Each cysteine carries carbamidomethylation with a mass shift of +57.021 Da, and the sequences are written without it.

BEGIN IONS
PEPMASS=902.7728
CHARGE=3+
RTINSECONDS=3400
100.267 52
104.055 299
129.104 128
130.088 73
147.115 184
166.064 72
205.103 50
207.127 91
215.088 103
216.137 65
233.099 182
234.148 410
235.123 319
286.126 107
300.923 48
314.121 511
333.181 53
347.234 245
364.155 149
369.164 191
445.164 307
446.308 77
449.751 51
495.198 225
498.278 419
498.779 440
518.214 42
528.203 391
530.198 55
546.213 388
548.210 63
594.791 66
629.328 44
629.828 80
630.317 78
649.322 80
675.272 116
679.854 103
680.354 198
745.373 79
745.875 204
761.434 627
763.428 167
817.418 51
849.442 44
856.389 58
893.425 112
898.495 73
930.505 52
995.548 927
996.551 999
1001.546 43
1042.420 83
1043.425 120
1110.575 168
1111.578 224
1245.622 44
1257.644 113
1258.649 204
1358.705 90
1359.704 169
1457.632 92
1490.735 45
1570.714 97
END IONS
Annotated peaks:
| m/z | ion |
|---|---|
| 147.115 | y1 |
| 333.181 | y3 |
| 817.418 | y7 |
| 930.505 | y8 |
| 1001.546 | y9 |
| 1245.622 | y11 |
| 594.791 | b11 2+ |
| 129.104 | y1-H2O |
| 130.088 | y1-NH3 |
| 104.055 | immonium M |
Top hit: NGLAKDELEAM(ox)AMADEAIQENIADK
Confidence in the match: 0.85
Modified residues: oxidation on M11 | Elemental formula: C111H184N30O44S2 | Mass error: +16.3 ppm | Intensity explained: 9% | Bonds covered: 7 of 24 | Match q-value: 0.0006 | Protein match: Leucine--tRNA ligase (leuS, A0A1D2L472)

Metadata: Recorded for this sample: material: bacterial cells; medium: meat simulation medium; time: exponential growth phase. The protein sample was treated with trypsin for digestion. Fragment spectra were generated by HCD and measured on Q Exactive HF-X.